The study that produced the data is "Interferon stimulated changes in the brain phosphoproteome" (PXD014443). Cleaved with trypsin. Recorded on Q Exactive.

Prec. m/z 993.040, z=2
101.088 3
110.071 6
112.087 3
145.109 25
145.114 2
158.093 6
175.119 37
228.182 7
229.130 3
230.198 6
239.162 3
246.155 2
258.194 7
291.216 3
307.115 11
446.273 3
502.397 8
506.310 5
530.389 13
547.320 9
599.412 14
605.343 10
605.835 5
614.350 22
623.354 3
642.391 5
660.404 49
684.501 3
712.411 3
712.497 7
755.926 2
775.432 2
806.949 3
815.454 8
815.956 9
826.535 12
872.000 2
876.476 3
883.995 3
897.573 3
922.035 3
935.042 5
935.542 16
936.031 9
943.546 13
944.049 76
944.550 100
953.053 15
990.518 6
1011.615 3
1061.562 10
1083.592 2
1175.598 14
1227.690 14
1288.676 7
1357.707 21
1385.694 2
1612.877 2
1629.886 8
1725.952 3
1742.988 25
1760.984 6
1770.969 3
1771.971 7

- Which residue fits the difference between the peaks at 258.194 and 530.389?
  gap=272.195; residue=lysine (K) with an iTRAQ 4-plex tag; residue mass=272.197

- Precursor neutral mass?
  1984.065 Da, obtained as 2 × (m/z − 1.00728).

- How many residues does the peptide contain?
  Length: 15 residues.

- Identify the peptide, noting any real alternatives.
  [+144.1021]-LK[+144.1021]S[+79.9663]LNANTDITSLAR [0.99]

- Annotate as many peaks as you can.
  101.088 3 ?
110.071 6 ?
112.087 3 imm R-NH3
145.109 25 tag ion
145.114 2 ?
158.093 6 y1-NH3
175.119 37 y1
228.182 7 ?
229.130 3 y2-NH3
230.198 6 a1
239.162 3 ?
246.155 2 y2
258.194 7 b1
291.216 3 ?
307.115 11 ?
446.273 3 y4
502.397 8 a2
506.310 5 b7-H3PO4++
530.389 13 b2
547.320 9 y5
599.412 14 b3-H3PO4
605.343 10 ?
605.835 5 b8++
614.350 22 b9-H3PO4++
623.354 3 ?
642.391 5 y6-H2O
660.404 49 y6
684.501 3 ?
712.411 3 ?
712.497 7 b4-H3PO4
755.926 2 ?
775.432 2 y7
806.949 3 ?
815.454 8 y14-H3PO4++
815.956 9 y14-H3PO4++ iso1
826.535 12 b5-H3PO4
872.000 2 ?
876.476 3 y8
883.995 3 ?
897.573 3 b6-H3PO4
922.035 3 ?
935.042 5 ?
935.542 16 ?
936.031 9 ?
943.546 13 ?
944.049 76 prec-H3PO4++
944.550 100 prec-H3PO4++ iso1
953.053 15 ?
990.518 6 y9
1011.615 3 b7-H3PO4
1061.562 10 y10
1083.592 2 ?
1175.598 14 y11
1227.690 14 b9-H3PO4
1288.676 7 y12
1357.707 21 y13-H3PO4
1385.694 2 ?
1612.877 2 ?
1629.886 8 y14-H3PO4
1725.952 3 ?
1742.988 25 ?
1760.984 6 ?
1770.969 3 ?
1771.971 7 ?

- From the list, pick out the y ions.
  y1, y2, y4, y5, y6, y7, y8, y9, y10, y11 and y12.

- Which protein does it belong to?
  Kinesin-associated protein 3 (Kifap3, P70188), residues 58 to 72.

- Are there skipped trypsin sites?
  After K2; 1 in total.

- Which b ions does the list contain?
  b1, b2 and b8.